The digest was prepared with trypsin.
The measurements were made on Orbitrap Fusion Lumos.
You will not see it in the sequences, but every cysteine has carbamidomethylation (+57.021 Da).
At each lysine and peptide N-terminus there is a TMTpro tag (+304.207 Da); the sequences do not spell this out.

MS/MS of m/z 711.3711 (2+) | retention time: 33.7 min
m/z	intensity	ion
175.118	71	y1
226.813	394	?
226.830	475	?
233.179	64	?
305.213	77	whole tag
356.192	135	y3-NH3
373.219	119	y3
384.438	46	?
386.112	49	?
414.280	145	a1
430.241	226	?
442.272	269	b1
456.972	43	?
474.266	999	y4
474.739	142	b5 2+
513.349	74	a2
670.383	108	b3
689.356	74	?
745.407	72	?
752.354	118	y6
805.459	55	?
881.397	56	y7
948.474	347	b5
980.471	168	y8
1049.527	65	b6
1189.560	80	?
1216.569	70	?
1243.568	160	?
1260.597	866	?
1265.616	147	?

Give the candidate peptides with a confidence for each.
HVEYDTPTR
Assignment confidence: almost certain, 99%